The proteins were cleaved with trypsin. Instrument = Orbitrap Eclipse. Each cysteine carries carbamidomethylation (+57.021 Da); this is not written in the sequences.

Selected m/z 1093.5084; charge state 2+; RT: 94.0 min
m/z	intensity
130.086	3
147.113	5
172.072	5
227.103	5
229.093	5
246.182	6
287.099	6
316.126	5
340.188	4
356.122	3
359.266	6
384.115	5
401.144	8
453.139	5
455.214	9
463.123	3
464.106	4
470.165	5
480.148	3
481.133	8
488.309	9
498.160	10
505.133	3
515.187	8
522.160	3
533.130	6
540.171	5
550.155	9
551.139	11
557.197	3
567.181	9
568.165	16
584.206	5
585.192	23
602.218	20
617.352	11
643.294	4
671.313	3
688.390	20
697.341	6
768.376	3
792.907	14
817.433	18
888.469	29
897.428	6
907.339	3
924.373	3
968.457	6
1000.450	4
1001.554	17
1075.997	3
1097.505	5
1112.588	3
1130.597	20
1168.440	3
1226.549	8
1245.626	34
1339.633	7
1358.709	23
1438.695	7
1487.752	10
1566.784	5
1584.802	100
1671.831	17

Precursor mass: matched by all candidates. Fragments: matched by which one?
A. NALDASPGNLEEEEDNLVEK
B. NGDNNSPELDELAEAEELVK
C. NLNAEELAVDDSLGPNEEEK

NGDNNSPELDELAEAEELVK (B). b and y ions matched in the spectrum: 2 for A, 21 for B and 1 for C.

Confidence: 0.99
Fragment ions: y14 at 1584.802; y11 at 1245.626; y8 at 888.469; b6-17 at 585.192; y12 at 1358.709; b6 at 602.218; y6 at 688.390; y10 at 1130.597; y7 at 817.433; y15 at 1671.831; y9 at 1001.554; y14(2+) at 792.907; y5 at 617.352; b5-17 at 498.160; y13 at 1487.752; y4 at 488.309; internal PELD at 455.214; b5 at 515.187; b4 at 401.144; y3 at 359.266; y2 at 246.182; b3 at 287.099; internal PELDEL at 697.341; y14-18 at 1566.784; b6-18 at 584.206; y1 at 147.113; b2 at 172.072; internal NNS at 316.126; b4-17 at 384.115; internal PE at 227.103; internal NN at 229.093; internal PEL at 340.188; b9-17 at 924.373; y10-18 at 1112.588; y1-17 at 130.086; b11-17 at 1168.440